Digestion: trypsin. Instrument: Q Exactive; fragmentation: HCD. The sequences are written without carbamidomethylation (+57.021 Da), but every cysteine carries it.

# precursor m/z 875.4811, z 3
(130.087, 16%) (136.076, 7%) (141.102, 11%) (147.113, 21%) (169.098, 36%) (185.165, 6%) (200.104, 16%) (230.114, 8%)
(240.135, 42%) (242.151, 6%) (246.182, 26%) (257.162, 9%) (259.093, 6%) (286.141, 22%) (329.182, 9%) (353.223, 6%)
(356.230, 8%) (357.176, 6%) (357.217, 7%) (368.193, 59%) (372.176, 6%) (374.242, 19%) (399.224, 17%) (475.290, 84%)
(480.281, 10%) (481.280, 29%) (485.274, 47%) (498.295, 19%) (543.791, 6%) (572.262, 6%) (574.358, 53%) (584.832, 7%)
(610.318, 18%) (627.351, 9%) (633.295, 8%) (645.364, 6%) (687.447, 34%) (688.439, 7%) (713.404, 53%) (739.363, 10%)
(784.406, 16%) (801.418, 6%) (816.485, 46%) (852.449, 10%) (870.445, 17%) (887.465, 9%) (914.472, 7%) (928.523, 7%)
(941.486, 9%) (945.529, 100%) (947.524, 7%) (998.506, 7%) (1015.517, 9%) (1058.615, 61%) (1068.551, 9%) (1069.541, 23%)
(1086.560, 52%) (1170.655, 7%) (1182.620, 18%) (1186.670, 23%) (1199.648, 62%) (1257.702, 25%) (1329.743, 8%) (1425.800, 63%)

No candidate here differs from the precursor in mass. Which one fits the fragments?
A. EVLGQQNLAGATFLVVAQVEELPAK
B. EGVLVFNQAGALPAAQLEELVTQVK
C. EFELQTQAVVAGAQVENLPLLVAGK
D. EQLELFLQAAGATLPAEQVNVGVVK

B, namely EGVLVFNQAGALPAAQLEELVTQVK. The matched b and y ions number 4 for A, 21 for B, 2 for C and 2 for D.

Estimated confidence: 98%
Ion assignments:
945.529: y8
475.290: y4
1425.800: y13
1199.648: b12
1058.615: y9
368.193: internal-PAAQ
713.404: y13 2+
574.358: y5
1086.560: b11
816.485: y7
240.135: internal-PAA
169.098: internal-PA
687.447: y6
481.280: internal-PAAQL
246.182: y2
1257.702: y11
1069.541: b11-NH3
1186.670: y10
286.141: b3
147.113: y1
498.295: b5
374.242: y3
610.318: internal-PAAQLE
1182.620: b12-NH3
399.224: b4
870.445: b8-NH3
200.104: internal-QA
130.087: y1-NH3
141.102: internal-PA-CO
480.281: b5-H2O
887.465: b8
329.182: internal-VTQ
1015.517: b10
941.486: b9-NH3
1068.551: b11-H2O
627.351: b6-H2O
230.114: internal-TQ
356.230: y3-H2O
357.217: y3-NH3
584.832: y10-H2O 2+
998.506: b10-NH3
645.364: b6
353.223: internal-ALPA
242.151: internal-QL
372.176: internal-LEE
259.093: internal-EE